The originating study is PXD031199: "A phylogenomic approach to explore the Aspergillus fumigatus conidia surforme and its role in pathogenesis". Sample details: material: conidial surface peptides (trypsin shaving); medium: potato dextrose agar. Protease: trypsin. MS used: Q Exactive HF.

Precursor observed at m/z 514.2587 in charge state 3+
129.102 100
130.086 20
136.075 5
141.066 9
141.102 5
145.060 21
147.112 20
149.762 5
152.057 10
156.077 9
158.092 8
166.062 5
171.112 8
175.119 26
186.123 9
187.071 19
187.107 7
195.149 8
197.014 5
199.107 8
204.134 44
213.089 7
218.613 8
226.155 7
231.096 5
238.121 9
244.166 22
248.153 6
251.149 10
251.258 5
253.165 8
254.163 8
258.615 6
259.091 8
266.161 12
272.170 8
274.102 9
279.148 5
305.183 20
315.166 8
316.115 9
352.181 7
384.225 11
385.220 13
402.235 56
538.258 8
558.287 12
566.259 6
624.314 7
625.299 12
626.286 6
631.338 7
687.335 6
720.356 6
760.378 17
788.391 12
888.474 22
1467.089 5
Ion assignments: 147.112: y1; 204.134: y2; 305.183: y3; 402.235: y4; 631.338: y6; 760.378: y7; 888.474: y8; 145.060: b2; 274.102: b3; 129.102: y1-H2O; 130.086: y1-NH3; 186.123: y2-H2O; 187.107: y2-NH3; 384.225: y4-H2O; 316.115: int(GEE)
Best candidate: SGEELHKETQPTGK - 0.99
Molecular formula: C64H105N19O25
Precursor mass error: +0.9 ppm
Matched intensity: 50%
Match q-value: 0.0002
Precursor neutral mass: 1539.754 Da
Stretches of unproven order: S1-G2, E4-H6, T9-Q10